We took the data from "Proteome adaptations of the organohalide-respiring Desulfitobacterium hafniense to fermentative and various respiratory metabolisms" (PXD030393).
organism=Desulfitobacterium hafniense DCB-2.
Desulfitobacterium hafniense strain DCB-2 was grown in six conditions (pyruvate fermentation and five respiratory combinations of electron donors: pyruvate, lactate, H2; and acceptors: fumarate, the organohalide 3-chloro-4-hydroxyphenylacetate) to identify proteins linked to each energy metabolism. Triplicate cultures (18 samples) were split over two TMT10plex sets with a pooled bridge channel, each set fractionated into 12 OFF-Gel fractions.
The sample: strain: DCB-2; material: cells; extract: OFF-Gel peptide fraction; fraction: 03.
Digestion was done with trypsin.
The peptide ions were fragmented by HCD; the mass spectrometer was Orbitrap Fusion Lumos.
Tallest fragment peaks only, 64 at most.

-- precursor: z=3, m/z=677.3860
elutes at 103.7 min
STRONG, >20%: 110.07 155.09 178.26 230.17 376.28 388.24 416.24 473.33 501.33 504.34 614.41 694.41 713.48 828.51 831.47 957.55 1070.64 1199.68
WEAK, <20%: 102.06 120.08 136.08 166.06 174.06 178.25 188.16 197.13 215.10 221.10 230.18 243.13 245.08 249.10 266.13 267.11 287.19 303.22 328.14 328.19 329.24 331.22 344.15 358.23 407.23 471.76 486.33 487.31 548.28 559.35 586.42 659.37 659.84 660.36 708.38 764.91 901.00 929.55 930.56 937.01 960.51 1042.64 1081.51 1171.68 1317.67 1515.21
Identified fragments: {"376.28": "y_1 +K[+229.1629]", "504.34": "y_2 +Q", "694.41": "y_3 +W[+3.9949]", "831.47": "y_4 +H", "416.24": "y_4^2+", "960.51": "y_5 +E", "1317.67": "y_8 +DEI", "331.22": "b_1 +[+229.1629]-T", "388.24": "b_2 +G", "501.33": "b_3 +I", "614.41": "b_4 +L", "713.48": "b_5 +V", "828.51": "b_6 +D", "957.55": "b_7 +E", "1070.64": "b_8 +I", "1199.68": "b_9 +E", "486.33": "y_2-H2O", "487.31": "y_2-NH3", "471.76": "y_5-H2O^2+", "303.22": "a_1", "473.33": "a_3", "586.42": "a_4", "929.55": "a_7", "1042.64": "a_8", "1171.68": "a_9", "215.10": "int(VD)", "243.13": "int(EI)", "245.08": "int(DE)", "249.10": "int(EH-H2O)", "267.11": "int(EH)", "328.14": "int(HW[+3.9949])", "328.19": "int(LVD)", "344.15": "int(VDE)", "102.06": "Imm-E", "110.07": "Imm-H", "230.17": "intact tag", "930.56": "a_7 isotope"}
Candidate: [+229.1629]-TGILVDEIEHW[+3.9949]QK[+229.1629], fairly high
Modified residues: a TMT 6/10/11-plex tag on the N-terminus, oxidation to kynurenine on W11 and a TMT 6/10/11-plex tag on K13; Molecular formula: C86[13C]8H150N20[15N]2O27; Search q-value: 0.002; Protein: Transcription-repair-coupling factor (mfd, B8FZB7); Location: 415-427; Organism: Desulfitobacterium hafniense; Measured neutral mass: 2029.136 Da; Residues the ladder does not order: none